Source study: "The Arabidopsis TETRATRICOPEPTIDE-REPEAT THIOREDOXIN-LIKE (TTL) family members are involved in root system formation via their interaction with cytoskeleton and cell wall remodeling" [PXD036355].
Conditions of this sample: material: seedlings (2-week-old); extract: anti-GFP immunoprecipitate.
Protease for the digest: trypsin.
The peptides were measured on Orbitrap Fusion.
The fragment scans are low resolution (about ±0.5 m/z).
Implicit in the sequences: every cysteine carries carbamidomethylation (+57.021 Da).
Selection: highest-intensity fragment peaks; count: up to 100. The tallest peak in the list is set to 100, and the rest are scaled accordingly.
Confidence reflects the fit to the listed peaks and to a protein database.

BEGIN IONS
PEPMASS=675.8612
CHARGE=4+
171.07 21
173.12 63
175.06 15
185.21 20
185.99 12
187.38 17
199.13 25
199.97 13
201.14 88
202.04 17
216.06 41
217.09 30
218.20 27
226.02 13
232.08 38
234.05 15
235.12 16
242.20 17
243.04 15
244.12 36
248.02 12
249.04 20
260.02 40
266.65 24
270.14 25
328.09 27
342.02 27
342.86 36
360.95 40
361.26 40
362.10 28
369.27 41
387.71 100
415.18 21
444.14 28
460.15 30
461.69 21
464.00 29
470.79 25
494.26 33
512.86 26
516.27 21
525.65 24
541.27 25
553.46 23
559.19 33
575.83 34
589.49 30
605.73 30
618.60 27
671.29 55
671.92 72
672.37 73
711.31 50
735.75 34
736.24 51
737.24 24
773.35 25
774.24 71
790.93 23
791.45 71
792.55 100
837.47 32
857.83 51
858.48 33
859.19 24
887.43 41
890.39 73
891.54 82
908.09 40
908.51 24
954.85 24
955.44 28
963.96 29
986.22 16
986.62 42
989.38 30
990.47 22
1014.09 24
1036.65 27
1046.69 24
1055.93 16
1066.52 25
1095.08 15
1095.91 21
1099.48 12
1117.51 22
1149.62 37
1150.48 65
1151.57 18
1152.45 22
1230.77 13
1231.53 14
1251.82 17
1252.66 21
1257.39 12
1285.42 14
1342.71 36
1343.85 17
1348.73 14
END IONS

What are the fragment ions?
792.55 -> y15^2; 387.71 -> b6^2; 671.92 -> y13^2; 774.24 -> b6; 857.83 -> y16^2; 736.24 -> y14^2; 986.62 -> b8; 887.43 -> b7; 1342.71 -> y13; 559.19 -> b9^2; 989.38 -> y9; 460.15 -> y4; 589.49 -> y5; 963.96 -> y18^2; 444.14 -> b7^2; 1046.69 -> y10; 1117.51 -> b9; 990.47 -> y9 M+1; 1343.85 -> y13 M+1; 1230.77 -> b10; 1099.48 -> b9-18

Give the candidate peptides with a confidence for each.
RPTCCVLVMLKPAKGDLTAEELAK - 0.99

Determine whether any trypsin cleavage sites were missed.
The enzyme failed to cut after K14, giving a count of 1.

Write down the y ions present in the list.
y4, y5, y9, y10, y13, y14, y15, y16 and y18.